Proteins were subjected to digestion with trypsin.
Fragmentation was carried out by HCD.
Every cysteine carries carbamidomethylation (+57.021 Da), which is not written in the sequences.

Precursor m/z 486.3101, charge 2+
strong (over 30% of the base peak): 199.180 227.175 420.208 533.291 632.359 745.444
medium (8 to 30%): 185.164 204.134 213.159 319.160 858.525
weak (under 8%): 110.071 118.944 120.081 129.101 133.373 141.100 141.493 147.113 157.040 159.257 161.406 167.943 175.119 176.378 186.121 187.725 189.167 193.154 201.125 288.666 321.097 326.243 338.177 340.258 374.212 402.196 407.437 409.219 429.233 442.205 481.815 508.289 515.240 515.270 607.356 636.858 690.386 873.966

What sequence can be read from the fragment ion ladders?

Taking the precursor at m/z 486.3101 with its charge of 2+, we get a neutral mass of 970.606 Da.

Stepping through the y ions from the C-terminus, beginning from water plus a proton (19.018):
y1 147.113: +128.095 = K
y2 204.134: +57.021 = G
y3 319.160: +115.026 = D
y4 420.208: +101.048 = T
y5 533.291: +113.083 = L/I
y6 632.359: +99.068 = V
y7 745.444: +113.085 = L/I
y8 858.525: +113.081 = L/I
MH+ minus the last y ion: 113.09 = L/I

b ladder (N-terminus first), start = proton (1.007):
b2 227.175: +226.168 = perhaps L/I + L/I
b3 340.258: +113.083 = L/I

The matched sequence, ILIVITDGK, has a theoretical mass of 970.606 Da. The masses do not tell L from I, so that choice is not read from the ladders.

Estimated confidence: almost certain, 99%
Annotated peaks: 129.101 [y1-H2O], 147.113 [y1], 185.164 [int. IV-CO], 186.121 [y2-H2O], 199.180 [a2], 204.134 [y2], 213.159 [int. IV], 227.175 [b2], 319.160 [y3], 326.243 [int. LIV], 340.258 [b3], 402.196 [y4-H2O], 420.208 [y4], 429.233 [int. VITD], 533.291 [y5], 632.359 [y6], 745.444 [y7], 858.525 [y8]